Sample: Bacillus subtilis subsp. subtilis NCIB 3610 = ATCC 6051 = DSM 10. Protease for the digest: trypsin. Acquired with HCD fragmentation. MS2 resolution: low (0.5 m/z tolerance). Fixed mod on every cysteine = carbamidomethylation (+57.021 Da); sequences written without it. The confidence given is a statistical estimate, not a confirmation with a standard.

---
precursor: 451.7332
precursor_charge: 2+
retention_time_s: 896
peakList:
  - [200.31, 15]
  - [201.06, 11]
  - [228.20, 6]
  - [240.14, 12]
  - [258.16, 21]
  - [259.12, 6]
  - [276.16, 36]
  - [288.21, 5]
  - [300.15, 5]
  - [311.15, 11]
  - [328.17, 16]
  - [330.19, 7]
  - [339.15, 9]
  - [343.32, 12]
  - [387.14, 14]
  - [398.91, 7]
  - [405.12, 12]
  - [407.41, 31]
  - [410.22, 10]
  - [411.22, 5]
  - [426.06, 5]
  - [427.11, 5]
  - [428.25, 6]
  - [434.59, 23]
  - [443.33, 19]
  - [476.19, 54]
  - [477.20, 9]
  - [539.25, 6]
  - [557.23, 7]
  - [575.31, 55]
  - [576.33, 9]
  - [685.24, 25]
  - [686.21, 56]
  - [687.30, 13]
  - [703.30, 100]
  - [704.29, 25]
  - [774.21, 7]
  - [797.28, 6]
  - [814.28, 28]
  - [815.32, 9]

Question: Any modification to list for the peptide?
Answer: None to report.

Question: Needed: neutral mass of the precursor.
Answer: Take the m/z, subtract 1.00728, multiply what remains by 2, and you get 901.452 Da.

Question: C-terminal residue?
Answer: That is lysine (K).

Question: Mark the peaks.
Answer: {"276.16": "y2+ +EK", "405.12": "y3+ +E", "476.19": "y4+ +A", "575.31": "y5+ +V", "288.21": "y5++", "703.30": "y6+ +Q", "328.17": "b3+ +AQQ", "258.16": "y2-H2O+", "387.14": "y3-H2O+", "557.23": "y5-H2O+", "343.32": "y6-H2O++", "407.41": "y7-H2O++", "311.15": "b3-NH3+", "410.22": "b4-NH3+", "300.15": "a3+", "477.20": "y4+ M+1", "576.33": "y5+ M+1", "704.29": "y6+ M+1"}

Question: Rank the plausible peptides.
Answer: AQQVAEEK
Assignment confidence: confident